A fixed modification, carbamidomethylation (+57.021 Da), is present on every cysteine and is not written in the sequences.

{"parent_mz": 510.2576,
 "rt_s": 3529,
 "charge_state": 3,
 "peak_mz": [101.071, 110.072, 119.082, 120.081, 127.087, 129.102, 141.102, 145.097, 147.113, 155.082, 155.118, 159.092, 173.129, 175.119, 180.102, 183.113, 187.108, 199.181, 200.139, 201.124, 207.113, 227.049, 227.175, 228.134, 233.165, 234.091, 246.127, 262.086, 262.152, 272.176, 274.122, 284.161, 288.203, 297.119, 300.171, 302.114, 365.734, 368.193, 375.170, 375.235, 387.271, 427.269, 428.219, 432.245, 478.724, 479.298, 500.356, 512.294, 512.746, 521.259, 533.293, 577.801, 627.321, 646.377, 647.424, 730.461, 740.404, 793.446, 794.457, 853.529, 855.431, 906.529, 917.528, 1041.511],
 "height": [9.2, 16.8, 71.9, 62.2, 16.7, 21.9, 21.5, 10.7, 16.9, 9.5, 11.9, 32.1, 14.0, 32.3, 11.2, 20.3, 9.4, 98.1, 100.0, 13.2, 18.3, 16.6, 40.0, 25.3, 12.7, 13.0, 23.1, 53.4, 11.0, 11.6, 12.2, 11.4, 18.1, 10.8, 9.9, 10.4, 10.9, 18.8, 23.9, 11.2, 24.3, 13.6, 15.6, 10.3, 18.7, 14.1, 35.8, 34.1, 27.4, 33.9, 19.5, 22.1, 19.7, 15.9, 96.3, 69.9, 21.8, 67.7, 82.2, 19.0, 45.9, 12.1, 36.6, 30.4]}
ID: TCILWDLDHLSR (confidence 99%)
Calculated monoisotopic mass: 1527.7504 Da
Bond coverage: 10 of 11
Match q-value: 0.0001
Taxon: Mus musculus
Peak assignments: 175.119 y1, 262.152 y2, 375.235 y3, 512.294 y4, 627.321 y5, 740.404 y6, 855.431 y7, 428.219 y7^2, 1041.511 y8, 521.259 y8^2, 577.801 y9^2, 262.086 b2, 375.170 b3, 512.746 y8-17^2, 234.091 a2, 110.072 Imm-H, 159.092 Imm-W

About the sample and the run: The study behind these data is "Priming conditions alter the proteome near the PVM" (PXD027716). Origin (species): Mus musculus. The proteins were cleaved with trypsin. The measurements used Q Exactive HF as the mass spectrometer and HCD for fragmentation.